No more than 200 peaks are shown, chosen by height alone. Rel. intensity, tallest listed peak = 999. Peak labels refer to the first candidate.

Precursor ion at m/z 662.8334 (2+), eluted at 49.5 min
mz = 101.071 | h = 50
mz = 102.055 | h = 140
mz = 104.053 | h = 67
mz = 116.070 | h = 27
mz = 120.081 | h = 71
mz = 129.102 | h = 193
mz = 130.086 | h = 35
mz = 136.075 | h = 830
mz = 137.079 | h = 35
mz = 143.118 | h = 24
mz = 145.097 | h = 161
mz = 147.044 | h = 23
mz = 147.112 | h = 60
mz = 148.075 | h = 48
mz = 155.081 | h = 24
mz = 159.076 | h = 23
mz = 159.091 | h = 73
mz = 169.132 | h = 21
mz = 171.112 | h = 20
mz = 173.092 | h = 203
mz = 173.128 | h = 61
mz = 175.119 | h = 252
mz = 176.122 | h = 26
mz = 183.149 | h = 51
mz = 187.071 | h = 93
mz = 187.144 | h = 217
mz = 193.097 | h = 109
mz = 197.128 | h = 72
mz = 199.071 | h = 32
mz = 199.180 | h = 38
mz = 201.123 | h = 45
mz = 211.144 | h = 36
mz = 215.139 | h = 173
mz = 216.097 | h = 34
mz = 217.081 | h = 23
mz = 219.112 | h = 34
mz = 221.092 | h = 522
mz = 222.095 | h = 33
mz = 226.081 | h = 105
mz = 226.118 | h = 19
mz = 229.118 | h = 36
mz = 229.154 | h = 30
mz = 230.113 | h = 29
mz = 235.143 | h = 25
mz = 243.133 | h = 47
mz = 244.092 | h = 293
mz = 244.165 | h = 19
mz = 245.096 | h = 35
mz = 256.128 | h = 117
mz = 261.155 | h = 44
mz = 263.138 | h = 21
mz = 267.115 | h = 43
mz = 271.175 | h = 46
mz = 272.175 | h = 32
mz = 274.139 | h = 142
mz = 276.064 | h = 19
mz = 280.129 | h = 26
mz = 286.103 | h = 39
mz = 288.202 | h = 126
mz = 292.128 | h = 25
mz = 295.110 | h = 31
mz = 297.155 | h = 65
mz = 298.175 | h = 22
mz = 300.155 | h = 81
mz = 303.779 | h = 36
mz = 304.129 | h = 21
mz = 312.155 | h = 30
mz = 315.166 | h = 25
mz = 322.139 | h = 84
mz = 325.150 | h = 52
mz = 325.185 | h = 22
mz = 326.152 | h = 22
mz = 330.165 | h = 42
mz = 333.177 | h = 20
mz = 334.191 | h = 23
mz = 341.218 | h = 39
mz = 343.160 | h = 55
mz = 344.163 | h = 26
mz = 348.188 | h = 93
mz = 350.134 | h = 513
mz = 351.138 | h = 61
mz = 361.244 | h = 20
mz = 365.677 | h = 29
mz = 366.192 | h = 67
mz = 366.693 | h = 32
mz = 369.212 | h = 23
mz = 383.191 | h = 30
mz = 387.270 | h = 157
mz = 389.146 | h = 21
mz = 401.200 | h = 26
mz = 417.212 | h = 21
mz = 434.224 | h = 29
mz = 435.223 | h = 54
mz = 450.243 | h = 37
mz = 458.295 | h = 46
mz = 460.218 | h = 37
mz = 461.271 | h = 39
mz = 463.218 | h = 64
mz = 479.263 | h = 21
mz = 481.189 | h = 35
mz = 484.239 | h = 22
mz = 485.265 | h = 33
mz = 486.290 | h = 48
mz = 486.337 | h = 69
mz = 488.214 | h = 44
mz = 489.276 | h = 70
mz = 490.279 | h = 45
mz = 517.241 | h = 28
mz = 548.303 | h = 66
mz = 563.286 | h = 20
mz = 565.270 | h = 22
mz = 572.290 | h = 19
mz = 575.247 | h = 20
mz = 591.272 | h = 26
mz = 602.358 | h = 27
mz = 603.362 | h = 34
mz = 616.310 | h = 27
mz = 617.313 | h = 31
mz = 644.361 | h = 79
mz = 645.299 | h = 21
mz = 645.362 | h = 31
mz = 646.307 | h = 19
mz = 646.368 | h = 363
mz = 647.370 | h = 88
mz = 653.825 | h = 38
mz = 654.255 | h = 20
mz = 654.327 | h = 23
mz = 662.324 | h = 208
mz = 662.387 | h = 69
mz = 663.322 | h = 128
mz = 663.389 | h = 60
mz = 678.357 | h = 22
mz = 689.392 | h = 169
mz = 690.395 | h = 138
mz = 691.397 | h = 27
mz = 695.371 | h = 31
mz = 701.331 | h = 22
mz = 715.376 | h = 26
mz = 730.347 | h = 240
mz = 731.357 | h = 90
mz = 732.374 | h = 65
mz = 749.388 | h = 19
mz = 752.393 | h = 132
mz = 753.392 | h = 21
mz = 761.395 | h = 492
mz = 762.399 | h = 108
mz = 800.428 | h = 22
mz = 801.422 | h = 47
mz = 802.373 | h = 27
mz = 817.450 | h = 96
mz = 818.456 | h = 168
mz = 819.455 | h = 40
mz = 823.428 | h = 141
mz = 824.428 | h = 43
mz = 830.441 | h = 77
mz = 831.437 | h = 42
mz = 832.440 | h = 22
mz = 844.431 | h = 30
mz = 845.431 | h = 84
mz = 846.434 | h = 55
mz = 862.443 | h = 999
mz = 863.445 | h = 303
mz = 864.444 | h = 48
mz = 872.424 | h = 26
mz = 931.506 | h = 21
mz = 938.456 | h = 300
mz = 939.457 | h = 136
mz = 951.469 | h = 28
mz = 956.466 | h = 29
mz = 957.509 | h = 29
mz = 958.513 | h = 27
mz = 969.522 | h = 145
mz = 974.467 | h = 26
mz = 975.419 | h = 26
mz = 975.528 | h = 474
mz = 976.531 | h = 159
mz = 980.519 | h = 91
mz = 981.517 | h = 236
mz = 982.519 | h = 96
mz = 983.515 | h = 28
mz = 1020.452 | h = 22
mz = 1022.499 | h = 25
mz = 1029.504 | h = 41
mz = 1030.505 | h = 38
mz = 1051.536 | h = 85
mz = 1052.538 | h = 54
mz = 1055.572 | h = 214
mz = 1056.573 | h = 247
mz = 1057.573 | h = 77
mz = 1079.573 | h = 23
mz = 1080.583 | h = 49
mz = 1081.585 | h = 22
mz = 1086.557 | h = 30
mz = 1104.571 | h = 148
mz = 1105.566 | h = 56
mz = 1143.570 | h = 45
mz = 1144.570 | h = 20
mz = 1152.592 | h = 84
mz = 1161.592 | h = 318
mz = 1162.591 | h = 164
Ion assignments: 862.44 -> y7, 136.08 -> imm(Y), 221.09 -> b2, 350.13 -> b3, 761.40 -> y6, 975.53 -> y8, 646.37 -> y5, 1161.59 -> y10, 863.45 -> y7 iso1, 175.12 -> y1, 187.14 -> internal LT-CO, 215.14 -> internal LT, 1162.59 -> y10 iso1, 976.53 -> y8 iso1, 387.27 -> y3, 1104.57 -> y9, 102.06 -> imm(E), 288.20 -> y2, 193.10 -> a2, 762.40 -> y6 iso1, 187.07 -> internal GE, 647.37 -> y5 iso1, 322.14 -> a3, 300.16 -> internal GEL, 197.13 -> internal LT-H2O, 486.34 -> y4, 463.22 -> b4, 351.14 -> b3 iso1, 1105.57 -> y9 iso1, 435.22 -> a4, 864.44 -> y7 iso2, 243.13 -> internal EL, 271.18 -> y2-NH3, 1143.57 -> y10-H2O, 330.17 -> internal LTD, 653.83 -> precursor-H2O(2+), 137.08 -> imm(Y) iso1, 222.10 -> b2 iso1, 199.07 -> internal TD-H2O, 844.43 -> y7-H2O, 312.16 -> internal LTD-H2O, 1086.56 -> y9-H2O, 957.51 -> y8-H2O, 958.51 -> y8-H2O iso1, 176.12 -> y1 iso1, 401.20 -> internal GELT, 217.08 -> internal TD, 654.33 -> precursor-H2O(2+) iso1, 159.08 -> internal GE-CO, 479.26 -> y8-H2O(2+), 1144.57 -> y10-H2O iso1, 572.29 -> y10-H2O(2+), 276.06 -> internal DC(+57.02)
Possible peptides:
1. YGELTDC(+57.02)VVIR	0.99
Modified residues: carbamidomethylation on C7
Elemental formula: C57H93N15O19S
Theoretical neutral mass: 1323.6493 Da
Precursor error: +2.2 ppm
Bond coverage: 10 of 10
Protein match: Glycine-rich RNA-binding protein 10-like (LOC116292892, A0A6P8HU01)
Location: 34-44
Measured neutral mass: 1323.652 Da
Order taken from the database: none
Likely also present: TATIDAGFSLSNK (2+), giving 147.11 -> y1, 173.09 -> b2, 261.16 -> y2, 274.14 -> b3, 348.19 -> y3, 461.27 -> y4, 548.30 -> y5, 695.37 -> y6, 752.39 -> y7, 823.43 -> y8, 938.46 -> y9, 1051.54 -> y10, 1152.59 -> y11

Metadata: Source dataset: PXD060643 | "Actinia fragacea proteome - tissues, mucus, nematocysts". Taxonomy: Actinia fragacea. Sample conditions: material: nematocysts; extract: SDT buffer protein extract, trypsin digest. Cleavage enzyme: trypsin. For these measurements the instrument was Q Exactive HF.